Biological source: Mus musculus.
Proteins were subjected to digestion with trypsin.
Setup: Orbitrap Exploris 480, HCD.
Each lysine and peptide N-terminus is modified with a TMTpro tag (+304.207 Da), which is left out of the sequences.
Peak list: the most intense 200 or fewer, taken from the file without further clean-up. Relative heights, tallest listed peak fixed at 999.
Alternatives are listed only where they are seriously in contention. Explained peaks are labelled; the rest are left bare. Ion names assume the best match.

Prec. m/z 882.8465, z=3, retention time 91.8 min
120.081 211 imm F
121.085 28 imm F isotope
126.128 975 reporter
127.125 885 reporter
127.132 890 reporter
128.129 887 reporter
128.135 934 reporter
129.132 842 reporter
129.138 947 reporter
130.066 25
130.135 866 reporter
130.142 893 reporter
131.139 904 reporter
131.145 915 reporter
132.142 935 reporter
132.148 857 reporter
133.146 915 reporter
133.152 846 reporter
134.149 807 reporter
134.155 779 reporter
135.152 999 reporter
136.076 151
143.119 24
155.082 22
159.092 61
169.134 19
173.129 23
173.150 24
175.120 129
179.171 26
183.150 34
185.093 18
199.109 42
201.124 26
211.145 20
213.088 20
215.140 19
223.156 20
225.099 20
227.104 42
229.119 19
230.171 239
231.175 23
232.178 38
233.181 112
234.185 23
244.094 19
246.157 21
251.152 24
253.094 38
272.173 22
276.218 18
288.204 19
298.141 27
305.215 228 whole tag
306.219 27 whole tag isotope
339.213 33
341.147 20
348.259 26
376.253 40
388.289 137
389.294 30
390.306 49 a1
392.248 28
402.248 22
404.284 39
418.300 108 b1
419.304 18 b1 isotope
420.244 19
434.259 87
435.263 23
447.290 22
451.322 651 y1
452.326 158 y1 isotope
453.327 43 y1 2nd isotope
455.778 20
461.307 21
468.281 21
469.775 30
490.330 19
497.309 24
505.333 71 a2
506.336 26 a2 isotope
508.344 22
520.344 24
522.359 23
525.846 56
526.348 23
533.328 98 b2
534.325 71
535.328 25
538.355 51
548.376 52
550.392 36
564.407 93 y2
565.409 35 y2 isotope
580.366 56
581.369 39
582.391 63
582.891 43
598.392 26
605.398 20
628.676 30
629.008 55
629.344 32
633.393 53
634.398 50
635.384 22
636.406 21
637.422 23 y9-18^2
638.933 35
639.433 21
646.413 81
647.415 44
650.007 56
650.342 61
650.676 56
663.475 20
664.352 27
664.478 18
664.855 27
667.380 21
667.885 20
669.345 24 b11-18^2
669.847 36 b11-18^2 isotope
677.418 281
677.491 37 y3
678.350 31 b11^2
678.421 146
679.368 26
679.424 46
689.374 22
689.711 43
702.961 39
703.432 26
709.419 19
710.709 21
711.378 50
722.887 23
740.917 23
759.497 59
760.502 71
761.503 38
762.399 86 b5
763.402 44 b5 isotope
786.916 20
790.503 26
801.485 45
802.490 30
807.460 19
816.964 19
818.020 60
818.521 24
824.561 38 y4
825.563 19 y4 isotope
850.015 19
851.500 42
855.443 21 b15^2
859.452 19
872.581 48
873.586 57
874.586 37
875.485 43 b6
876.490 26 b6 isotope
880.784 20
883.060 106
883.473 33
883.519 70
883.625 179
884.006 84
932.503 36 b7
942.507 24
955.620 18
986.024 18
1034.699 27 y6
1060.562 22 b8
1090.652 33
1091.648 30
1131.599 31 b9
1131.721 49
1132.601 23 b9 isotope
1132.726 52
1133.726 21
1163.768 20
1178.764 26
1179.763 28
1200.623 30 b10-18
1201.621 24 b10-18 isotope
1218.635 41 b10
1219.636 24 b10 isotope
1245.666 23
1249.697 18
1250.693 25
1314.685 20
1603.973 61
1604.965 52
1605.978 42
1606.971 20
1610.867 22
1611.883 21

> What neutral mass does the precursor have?
The value is 2645.518 Da, the product of (m/z − 1.00728) and 3.

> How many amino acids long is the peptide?
20 amino acid residues.

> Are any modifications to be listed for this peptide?
No, there is none to report.

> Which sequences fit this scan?
* IDGGDIGQASHLSGPIFILK | 99%